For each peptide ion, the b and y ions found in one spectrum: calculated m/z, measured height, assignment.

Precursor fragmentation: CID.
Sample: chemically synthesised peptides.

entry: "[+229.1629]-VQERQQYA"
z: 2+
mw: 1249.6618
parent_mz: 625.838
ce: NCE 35
peak_mz: [253.118,329.239,333.172,371.724,381.177,397.693,435.753,457.297,499.783,509.235,581.314,586.340,665.337,742.441,794.379,870.500,922.438,998.558]
I: [140,370,30,340,40,140,280,360,800,160,1000,690,550,270,140,50,610,70]
ann: ["y_2","b_1","y_5^2","b_4^2","y_3","y_6^2","b_5^2","b_2","b_6^2","y_4","b_7^2","b_3","y_5","b_4","y_6","b_5","y_7","b_6"]

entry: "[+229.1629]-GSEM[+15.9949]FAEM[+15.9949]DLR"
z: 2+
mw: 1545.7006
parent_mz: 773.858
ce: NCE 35
peak_mz: [287.192,288.203,374.224,403.230,503.266,550.265,587.249,650.302,679.308,750.345,797.370,868.407,897.413,997.450,1044.449,1144.485,1259.512,1260.524,1372.596]
I: [20,1000,40,10,100,120,10,50,110,40,40,110,30,170,50,30,690,340,50]
ann: ["b_1","y_2","b_2","y_3","b_3","y_4","y_9^2","b_4","y_5","y_6","b_5","b_6","y_7","b_7","y_8","b_8","b_9","y_10","b_10"]

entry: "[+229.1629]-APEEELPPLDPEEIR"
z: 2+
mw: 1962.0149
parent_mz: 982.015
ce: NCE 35
peak_mz: [288.203,301.207,417.246,527.303,643.341,656.345,758.368,785.388,871.452,898.472,968.505,995.525,1065.557,1178.642,1205.661,1307.684,1320.688,1436.727,1662.822,1675.826,1788.911]
I: [30,20,40,30,1000,40,20,180,20,370,20,20,250,50,20,20,800,20,90,10,10]
ann: ["y_2","b_1","y_3","b_3","y_5","b_4","y_6","b_5","y_7","b_6","y_8","b_7","y_9","y_10","b_9","y_11","b_10","y_12","y_14","b_13","b_14"]

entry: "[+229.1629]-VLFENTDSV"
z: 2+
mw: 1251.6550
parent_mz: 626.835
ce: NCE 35
peak_mz: [205.118,320.145,329.239,421.193,442.323,535.236,589.391,664.278,718.434,811.347,832.477,924.431,933.524,1048.551,1135.583]
I: [294,118,235,118,412,235,529,265,529,147,617,118,529,1000,88]
ann: ["y_2","y_3","b_1","y_4","b_2","y_5","b_3","y_6","b_4","y_7","b_5","y_8","b_6","b_7","b_8"]

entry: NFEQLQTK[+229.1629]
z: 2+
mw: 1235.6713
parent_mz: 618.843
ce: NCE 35
peak_mz: [262.119,359.737,376.276,391.161,423.766,477.323,488.287,519.220,561.821,605.382,632.304,718.466,760.362,846.525,861.410,975.567]
I: [210,20,590,200,30,1000,210,230,40,880,450,460,390,350,280,180]
ann: ["b_2","y_4^2","y_1","b_3","y_5^2","y_2","y_6^2","b_4","y_7^2","y_3","b_5","y_4","b_6","y_5","b_7","y_6"]

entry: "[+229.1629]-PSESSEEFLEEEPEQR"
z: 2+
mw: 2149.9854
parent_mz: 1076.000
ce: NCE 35
peak_mz: [303.178,414.255,432.220,515.246,529.273,543.298,630.330,658.315,717.362,761.339,787.358,846.404,912.892,916.401,975.447,1029.485,1122.515,1176.553,1235.599,1305.596,1364.642,1434.638,1493.684,1521.670,1608.702,1622.727,1719.780,1737.745,1824.777,1848.823,1976.881]
I: [110,96,27,96,1000,301,164,438,137,27,479,425,41,260,699,301,466,507,466,315,685,96,616,178,343,973,41,55,68,219,178]
ann: ["y_2","b_2","y_3","y_8^2","y_4","b_3","b_4","y_5","b_5","y_12^2","y_6","b_6","y_15^2","y_7","b_7","y_8","b_8","y_9","b_9","y_10","b_10","y_11","b_11","y_12","y_13","b_12","b_13","y_14","y_15","b_14","b_15"]

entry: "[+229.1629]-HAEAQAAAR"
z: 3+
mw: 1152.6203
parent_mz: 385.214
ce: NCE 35
peak_mz: [175.119,184.118,219.637,246.156,258.648,284.158,294.167,317.193,319.677,358.688,367.229,388.230,419.224,438.266,454.743,490.262,516.289,567.309,587.326,638.346,716.369,766.405]
I: [143,29,57,129,57,872,143,457,1000,29,414,43,514,114,71,14,371,300,300,200,14,14]
ann: ["y_1","b_1^2","b_2^2","y_2","y_5^2","b_3^2","y_6^2","y_3","b_4^2","y_7^2","b_1","y_4","b_6^2","b_2","b_7^2","b_8^2","y_5","b_3","y_6","b_4","y_7","b_5"]

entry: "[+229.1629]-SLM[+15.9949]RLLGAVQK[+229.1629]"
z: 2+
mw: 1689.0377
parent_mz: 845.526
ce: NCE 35
peak_mz: [376.276,504.334,603.403,731.461,957.629,959.591,1186.718,1314.776]
I: [667,667,667,1000,333,333,333,333]
ann: ["y_1","y_2","y_3","y_5","y_7","b_6","b_9","b_10"]

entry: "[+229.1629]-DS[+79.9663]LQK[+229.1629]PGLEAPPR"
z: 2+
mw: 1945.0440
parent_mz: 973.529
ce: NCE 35
peak_mz: [345.197,369.224,370.208,440.262,512.195,569.304,597.364,661.393,682.388,717.935,739.410,753.338,753.902,789.421,801.434,836.462,837.947,886.473,1110.596,1193.720,1321.779,1377.754,1434.863,1506.797,1577.834,1601.861]
I: [180,130,30,330,20,30,10,30,20,120,20,110,30,20,620,1000,330,20,420,170,40,30,120,130,140,200]
ann: ["b_1","y_3","y_7^2","y_4","b_2","y_5","y_9^2","y_10^2","y_6","y_11^2","y_7","b_4","b_9^2","b_10^2","y_12^2","y_8","b_11^2","b_12^2","b_5","y_9","y_10","b_8","y_11","b_9","b_10","y_12"]

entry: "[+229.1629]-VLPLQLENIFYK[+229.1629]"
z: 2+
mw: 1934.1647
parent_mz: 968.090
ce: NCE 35
peak_mz: [329.239,376.276,442.323,539.375,652.460,686.407,747.432,780.518,799.492,803.974,893.602,913.534,1022.645,1042.577,1136.688,1155.661,1249.772,1283.720,1396.804,1396.840,1493.857,1559.903,1606.941]
I: [230,110,450,190,90,310,40,170,90,130,110,200,120,170,100,190,170,110,20,150,1000,80,270]
ann: ["b_1","y_1","b_2","b_3","b_4","y_3","y_10^2","b_5","y_4","y_11^2","b_6","y_5","b_7","y_6","b_8","y_7","b_9","y_8","y_9","b_10","y_10","b_11","y_11"]

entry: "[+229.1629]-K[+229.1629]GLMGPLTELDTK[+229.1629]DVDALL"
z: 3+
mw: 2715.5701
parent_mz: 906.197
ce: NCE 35
peak_mz: [473.301,578.370,628.894,693.415,730.906,749.957,757.534,781.430,807.470,888.574,1037.071,1094.137,1103.651,1143.671,1201.184,1236.703]
I: [167,333,333,667,333,500,333,167,1000,500,333,333,333,333,333,333]
ann: ["b_5^2","b_7^2","b_8^2","b_9^2","y_11^2","b_10^2","b_3","y_12^2","b_11^2","b_4","y_17^2","b_14^2","y_8","b_15^2","b_16^2","b_17^2"]

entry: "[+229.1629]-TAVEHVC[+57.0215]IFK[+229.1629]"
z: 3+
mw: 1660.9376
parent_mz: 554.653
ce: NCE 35
peak_mz: [376.276,384.216,398.733,402.255,433.750,448.267,501.323,513.766,516.797,523.344,570.308,630.366,630.852,636.428,643.842,767.425,796.459,866.493,895.527]
I: [160,1000,30,20,310,50,80,560,40,630,130,430,130,380,60,290,640,40,90]
ann: ["y_1","b_5^2","y_4^2","b_2","b_6^2","y_5^2","b_3","b_7^2","y_6^2","y_2","b_8^2","b_4","y_8^2","y_3","b_9^2","b_5","y_4","b_6","y_5"]

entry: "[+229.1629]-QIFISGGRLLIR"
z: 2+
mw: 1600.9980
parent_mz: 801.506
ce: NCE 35
peak_mz: [288.203,358.229,401.287,471.313,492.819,514.371,544.824,566.353,601.366,618.381,622.896,657.908,670.472,714.450,727.494,731.465,784.515,818.497,871.547,875.519,932.540,984.631,1088.641,1131.700,1201.725,1244.784,1314.810,1427.894]
I: [79,605,53,395,39,250,105,39,118,553,211,474,1000,763,290,395,619,184,184,53,26,211,237,184,39,303,118,829]
ann: ["y_2","b_1","y_3","b_2","y_9^2","y_4","b_8^2","y_10^2","b_9^2","b_3","y_11^2","b_10^2","y_5","b_11^2","y_6","b_4","y_7","b_5","y_8","b_6","b_7","y_9","b_8","y_10","b_9","y_11","b_10","b_11"]

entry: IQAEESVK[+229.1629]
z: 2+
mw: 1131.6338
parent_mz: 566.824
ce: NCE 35
peak_mz: [242.150,313.187,346.213,376.276,410.734,442.230,446.253,475.344,510.282,562.376,658.304,691.419,757.373,820.461,891.498]
I: [170,60,30,1000,30,100,30,400,140,230,120,190,210,120,520]
ann: ["b_2","b_3","y_4^2","y_1","y_5^2","b_4","y_6^2","y_2","y_7^2","y_3","b_6","y_4","b_7","y_5","y_6"]